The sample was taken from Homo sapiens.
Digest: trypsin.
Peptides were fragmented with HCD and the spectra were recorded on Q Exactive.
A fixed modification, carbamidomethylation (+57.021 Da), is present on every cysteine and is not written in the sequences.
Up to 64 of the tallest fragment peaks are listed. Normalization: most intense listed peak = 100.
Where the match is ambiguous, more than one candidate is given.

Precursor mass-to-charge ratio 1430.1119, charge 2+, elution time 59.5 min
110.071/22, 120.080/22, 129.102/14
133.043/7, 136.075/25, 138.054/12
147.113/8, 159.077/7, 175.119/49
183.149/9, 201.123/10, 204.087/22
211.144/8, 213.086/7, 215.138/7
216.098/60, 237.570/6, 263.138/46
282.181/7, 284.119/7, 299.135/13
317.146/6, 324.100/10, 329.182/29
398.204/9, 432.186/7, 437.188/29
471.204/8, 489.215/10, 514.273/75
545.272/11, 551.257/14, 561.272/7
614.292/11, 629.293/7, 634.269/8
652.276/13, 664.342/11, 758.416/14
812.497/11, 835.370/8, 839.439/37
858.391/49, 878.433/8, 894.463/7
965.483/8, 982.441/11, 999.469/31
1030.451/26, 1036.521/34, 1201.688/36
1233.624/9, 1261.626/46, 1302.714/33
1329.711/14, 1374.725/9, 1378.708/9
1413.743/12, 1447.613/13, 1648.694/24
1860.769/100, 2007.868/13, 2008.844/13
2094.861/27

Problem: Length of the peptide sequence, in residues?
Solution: The peptide has 24 residues.

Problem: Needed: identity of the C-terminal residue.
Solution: The residue is arginine (R).

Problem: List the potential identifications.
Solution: TNICYLSFPDSNSGCLGDTQFCFR (secure, 99%)

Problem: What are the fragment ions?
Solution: imm. F = 120.08, imm. C(cam) = 133.04, imm. Y = 136.08, y1 = 175.12, int. LS = 201.12, int. PD = 213.09, b2 = 216.10, int. CY = 324.10, b3 = 329.18, int. ICY = 437.19, b4-H2O = 471.20, b4 = 489.22, y4 = 629.29, b5-H2O = 634.27, b5 = 652.28, b7-NH3 = 835.37, y6 = 858.39, b8-NH3 = 982.44, b8 = 999.47, y8 = 1030.45, y12 = 1447.61, y14 = 1648.69, y16 = 1860.77, y17 = 2007.87, y18 = 2094.86

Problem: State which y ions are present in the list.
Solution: y1, y4, y6, y8, y12, y14, y16, y17 and y18.